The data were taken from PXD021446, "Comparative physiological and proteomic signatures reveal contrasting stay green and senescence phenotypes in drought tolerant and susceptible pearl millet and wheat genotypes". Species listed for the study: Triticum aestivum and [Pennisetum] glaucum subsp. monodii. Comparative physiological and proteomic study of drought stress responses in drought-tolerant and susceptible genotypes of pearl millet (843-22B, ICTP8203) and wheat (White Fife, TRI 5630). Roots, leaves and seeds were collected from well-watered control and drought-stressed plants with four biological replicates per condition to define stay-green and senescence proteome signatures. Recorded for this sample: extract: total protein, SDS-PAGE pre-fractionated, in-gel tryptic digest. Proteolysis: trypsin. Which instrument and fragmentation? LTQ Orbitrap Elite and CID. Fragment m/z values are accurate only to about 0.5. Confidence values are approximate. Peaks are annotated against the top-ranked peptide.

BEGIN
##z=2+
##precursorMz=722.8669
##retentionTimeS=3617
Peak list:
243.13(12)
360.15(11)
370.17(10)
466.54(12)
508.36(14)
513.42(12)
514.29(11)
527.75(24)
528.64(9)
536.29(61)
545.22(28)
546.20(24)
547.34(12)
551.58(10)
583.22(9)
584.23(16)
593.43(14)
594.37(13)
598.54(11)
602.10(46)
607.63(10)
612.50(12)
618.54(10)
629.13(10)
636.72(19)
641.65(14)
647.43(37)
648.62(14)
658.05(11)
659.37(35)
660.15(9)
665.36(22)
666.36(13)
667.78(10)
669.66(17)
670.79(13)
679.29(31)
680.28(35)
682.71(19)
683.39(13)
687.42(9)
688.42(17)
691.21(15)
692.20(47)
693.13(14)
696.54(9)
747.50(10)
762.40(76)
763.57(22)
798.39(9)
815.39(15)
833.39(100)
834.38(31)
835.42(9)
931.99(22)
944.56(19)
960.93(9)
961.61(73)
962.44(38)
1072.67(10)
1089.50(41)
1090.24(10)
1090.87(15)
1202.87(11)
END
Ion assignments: y4 at 360.15 | y7 at 647.43 | y8 at 762.40 | y9 at 833.39 | y10 at 961.61 | y11 at 1089.50 | y12++ at 602.10 | b2 at 243.13 | b5 at 612.50 | b6 at 683.39 | b7 at 798.39 | y9-H2O at 815.39 | b6-H2O at 665.36 | a5 at 584.23 | y7 isotope at 648.62 | y8 isotope at 763.57 | y9 isotope at 834.38 | y10 isotope at 962.44
Possible sequences:
  ELIQQADTGEGGVK (prob. 0.99)
Mods: none | Formula: C60H101N17O24 | Monoisotopic mass: 1443.7205 Da | Matched intensity: 44% | Bond coverage: 7 of 13 | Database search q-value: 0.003 | Order taken from the database: E1-L2, T8-E10, G11-K14